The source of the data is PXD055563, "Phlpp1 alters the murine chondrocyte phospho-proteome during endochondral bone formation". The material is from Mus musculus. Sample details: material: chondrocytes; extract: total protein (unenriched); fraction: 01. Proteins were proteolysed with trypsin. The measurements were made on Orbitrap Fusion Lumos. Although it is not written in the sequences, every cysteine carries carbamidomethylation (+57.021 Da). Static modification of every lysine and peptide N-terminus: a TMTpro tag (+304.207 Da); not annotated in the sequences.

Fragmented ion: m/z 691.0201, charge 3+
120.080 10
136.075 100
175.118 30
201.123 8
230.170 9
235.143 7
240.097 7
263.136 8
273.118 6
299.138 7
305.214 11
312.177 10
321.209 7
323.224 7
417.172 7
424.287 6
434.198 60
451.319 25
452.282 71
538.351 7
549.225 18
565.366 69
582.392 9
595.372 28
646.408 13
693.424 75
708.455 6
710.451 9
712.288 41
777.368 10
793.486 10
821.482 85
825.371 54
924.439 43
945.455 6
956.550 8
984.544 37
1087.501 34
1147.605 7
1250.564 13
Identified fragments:
* 120.080 = imm. F
* 136.075 = imm. Y
* 175.118 = y1
* 235.143 = internal YV-CO
* 263.136 = internal YV
* 273.118 = y2-NH3
* 305.214 = cleaved tag
* 417.172 = y4-NH3
* 424.287 = a1
* 434.198 = y4
* 452.282 = b1
* 549.225 = y5
* 565.366 = b2
* 693.424 = b3
* 712.288 = y6
* 793.486 = a4
* 821.482 = b4
* 825.371 = y7
* 924.439 = y8
* 956.550 = a5
* 984.544 = b5
* 1087.501 = y9
* 1147.605 = b6
* 1250.564 = y10
Best hit: FLQQYYVIYDSGDR (99%)
Mods: only the fixed ones
Molecular formula: C90[13C]7H140N20[15N]2O28
Precursor mass error: +0.1 ppm
From protein: Nuclear RNA export factor 1 (Nxf1, Q99JX7)
Residues: 389-402
Residues the ladder does not order: S11-D13